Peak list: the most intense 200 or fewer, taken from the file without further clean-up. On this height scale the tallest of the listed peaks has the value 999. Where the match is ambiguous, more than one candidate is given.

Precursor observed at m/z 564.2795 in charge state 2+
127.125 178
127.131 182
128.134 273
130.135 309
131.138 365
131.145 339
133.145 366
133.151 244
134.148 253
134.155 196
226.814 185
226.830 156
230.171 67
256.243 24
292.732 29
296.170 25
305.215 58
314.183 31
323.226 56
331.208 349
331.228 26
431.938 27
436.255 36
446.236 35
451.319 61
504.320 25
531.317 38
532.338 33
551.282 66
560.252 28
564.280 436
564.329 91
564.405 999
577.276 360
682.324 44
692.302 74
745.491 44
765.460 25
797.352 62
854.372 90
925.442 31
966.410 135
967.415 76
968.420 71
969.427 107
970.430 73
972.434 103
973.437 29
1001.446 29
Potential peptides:
* (tmtpro)-MN(deam)MDGVR, 99%
Theoretical neutral mass: 1126.5436 Da
Share of listed intensity explained: 63%
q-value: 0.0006
Stretches of unproven order: V6-R7
Peak identities: 127.13 is tag reporter, 127.13 is tag reporter, 128.13 is tag reporter, 130.14 is tag reporter, 131.14 is tag reporter, 131.15 is tag reporter, 133.15 is tag reporter, 133.15 is tag reporter, 134.15 is tag reporter, 134.16 is tag reporter, 305.22 is intact tag, 314.18 is y3-17, 331.21 is y3, 436.26 is b1, 446.24 is y4, 551.28 is b2, 560.25 is y5-17, 564.28 is precursor(2+), 577.28 is y5, 682.32 is b3, 692.30 is y6, 797.35 is b4, 854.37 is b5

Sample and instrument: Proteins were cut into peptides with trypsin. The instrument used was Orbitrap Fusion Lumos.